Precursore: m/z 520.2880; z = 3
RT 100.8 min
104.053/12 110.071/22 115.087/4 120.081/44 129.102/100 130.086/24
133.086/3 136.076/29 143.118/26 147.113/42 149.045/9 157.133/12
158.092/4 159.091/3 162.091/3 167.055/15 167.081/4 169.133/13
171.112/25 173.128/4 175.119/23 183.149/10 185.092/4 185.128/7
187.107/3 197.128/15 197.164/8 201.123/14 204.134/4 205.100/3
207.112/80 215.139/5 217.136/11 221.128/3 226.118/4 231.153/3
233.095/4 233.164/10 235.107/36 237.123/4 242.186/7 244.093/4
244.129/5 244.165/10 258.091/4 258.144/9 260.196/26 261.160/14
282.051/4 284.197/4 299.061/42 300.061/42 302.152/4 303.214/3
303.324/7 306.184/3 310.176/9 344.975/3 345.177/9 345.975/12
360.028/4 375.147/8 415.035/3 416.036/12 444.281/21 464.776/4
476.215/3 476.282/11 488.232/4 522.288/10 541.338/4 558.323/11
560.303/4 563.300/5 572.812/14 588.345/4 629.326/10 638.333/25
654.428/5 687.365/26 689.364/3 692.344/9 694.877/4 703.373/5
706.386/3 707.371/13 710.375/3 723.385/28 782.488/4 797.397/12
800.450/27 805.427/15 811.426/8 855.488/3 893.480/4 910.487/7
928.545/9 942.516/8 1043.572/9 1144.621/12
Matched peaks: 104.053 is imm M; 129.102 is y1-H2O; 130.086 is y1-NH3; 143.118 is a2; 147.113 is y1; 171.112 is b2; 242.186 is y2-H2O; 260.196 is y2; 284.197 is b3; 302.152 is int GIM; 345.177 is int TDK; 444.281 is y4; 464.776 is y8^2; 476.215 is int MTDK; 522.288 is y9^2; 558.323 is y5; 572.812 is y10^2; 629.326 is y11-H2O^2; 638.333 is y11^2; 687.365 is y6; 694.877 is y12^2; 723.385 is y13^2; 800.450 is y7; 928.545 is y8; 1043.572 is y9; 1144.621 is y10
Proposed sequence: LGIMTDKIENPSLK
Confidence: 0.99
Theoretical neutral mass: 1557.8436 Da | Cleavages seen: 12 of 13 | Order taken from the database: P11-S12

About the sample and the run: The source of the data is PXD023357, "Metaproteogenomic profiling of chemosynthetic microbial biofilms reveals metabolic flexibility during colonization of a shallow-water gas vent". Conditions of this sample: organism: microbial mat metagenome (Epsilon- and Gammaproteobacteria); material: filamentous microbial biofilm; setting: shallow-water marine gas vent, about 3 m depth; extract: total protein, Laemmli buffer and urea, in-gel trypsin digest; method: label-free nanoLC-MS/MS, C18, Q Exactive HF, data-dependent acquisition. The protease here was trypsin.